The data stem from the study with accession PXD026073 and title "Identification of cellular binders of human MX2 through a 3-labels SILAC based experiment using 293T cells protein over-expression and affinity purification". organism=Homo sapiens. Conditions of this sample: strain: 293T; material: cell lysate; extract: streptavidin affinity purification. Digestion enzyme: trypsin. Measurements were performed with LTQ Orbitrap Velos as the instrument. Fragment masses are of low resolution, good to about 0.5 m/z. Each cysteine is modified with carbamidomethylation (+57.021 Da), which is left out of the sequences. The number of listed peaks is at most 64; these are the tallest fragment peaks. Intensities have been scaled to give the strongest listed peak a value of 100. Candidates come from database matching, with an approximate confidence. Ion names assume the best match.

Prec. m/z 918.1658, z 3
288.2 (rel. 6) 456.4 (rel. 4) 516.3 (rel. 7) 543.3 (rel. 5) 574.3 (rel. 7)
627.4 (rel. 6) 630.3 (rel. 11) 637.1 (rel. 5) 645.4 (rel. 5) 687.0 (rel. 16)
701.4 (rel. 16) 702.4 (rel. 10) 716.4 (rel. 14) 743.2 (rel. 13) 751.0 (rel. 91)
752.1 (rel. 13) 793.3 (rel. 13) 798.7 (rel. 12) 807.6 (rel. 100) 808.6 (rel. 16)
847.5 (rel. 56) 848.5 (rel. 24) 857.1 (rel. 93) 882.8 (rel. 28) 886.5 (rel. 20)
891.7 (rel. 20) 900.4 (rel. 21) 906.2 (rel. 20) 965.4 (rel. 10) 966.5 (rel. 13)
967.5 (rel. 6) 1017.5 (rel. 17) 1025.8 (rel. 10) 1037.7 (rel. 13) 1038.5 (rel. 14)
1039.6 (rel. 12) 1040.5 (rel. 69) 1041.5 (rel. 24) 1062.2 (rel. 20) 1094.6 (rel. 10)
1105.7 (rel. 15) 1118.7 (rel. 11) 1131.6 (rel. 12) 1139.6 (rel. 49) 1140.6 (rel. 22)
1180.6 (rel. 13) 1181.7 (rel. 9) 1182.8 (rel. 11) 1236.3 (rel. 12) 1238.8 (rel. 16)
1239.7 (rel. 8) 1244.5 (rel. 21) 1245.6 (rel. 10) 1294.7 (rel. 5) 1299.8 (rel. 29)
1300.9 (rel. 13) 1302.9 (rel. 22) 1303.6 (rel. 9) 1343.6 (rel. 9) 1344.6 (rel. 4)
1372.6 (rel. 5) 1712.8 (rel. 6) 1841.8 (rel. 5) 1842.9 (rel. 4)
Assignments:
y4+ 543.3
y5+ 630.3
y6+ 743.2
y8++ 456.4
y9+ 1040.5
y10+ 1139.6
y17++ 1025.8
b10+ 1244.5
b11+ 1372.6
b11++ 687.0
b12++ 751.0
b13++ 807.6
b14+ 1712.8
b14++ 857.1
b15+ 1841.8
b18++ 1062.2
b19++ 1105.7
b22++ 1299.8
b9+ or y19++ 1131.6
y9+ 13C 1041.5
y10+ 13C 1140.6
b10+ 13C 1245.6
b15+ 13C 1842.9
Top candidate: TFEIIVHQYIQQLVEPALSM[+15.9949]LQK[+8.0142]
Probability correct: 99%
Mods: oxidation on M20 and a heavy SILAC label on K23
Calculated mass: 2751.4761 Da
Error: -0.2 ppm
Intensity explained: 53%
Backbone bonds with an ion: 11 of 22